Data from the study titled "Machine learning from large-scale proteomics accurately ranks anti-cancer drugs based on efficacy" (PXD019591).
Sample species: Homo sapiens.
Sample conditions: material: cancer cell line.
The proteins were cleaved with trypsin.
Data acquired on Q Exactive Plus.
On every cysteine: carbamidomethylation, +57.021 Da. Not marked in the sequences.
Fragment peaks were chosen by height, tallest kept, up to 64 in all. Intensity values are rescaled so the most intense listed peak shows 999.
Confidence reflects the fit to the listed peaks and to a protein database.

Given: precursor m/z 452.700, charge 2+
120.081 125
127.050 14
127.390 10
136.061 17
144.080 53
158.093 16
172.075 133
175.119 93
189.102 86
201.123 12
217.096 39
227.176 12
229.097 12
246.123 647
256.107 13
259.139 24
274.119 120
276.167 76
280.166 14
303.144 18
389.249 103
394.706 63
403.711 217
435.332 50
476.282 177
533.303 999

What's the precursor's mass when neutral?
903.385 Da, which is the difference m/z − 1.00728 multiplied by 2.

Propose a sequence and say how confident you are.
1. GS(+79.97)FGSITR: 0.99

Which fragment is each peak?
immonium F 120.081
b2-H3PO4 127.050
y1-NH3 158.093
y1 175.119
int. SI 201.123
y2-NH3 259.139
b3-H3PO4 274.119
y2 276.167
y3 389.249
precursor-H3PO4^2+ 403.711
y4 476.282
y5 533.303

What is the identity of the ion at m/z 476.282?
m/z 476.282 represents y4, namely the last 4 residues (SITR), charge 1+.

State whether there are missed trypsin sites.
No site was missed.

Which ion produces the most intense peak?
m/z 533.303 is identified as y5, representing the last 5 residues (GSITR), charge 1+.

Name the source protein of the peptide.
Filamin-C (FLNC, Q14315), residues 2232 to 2239.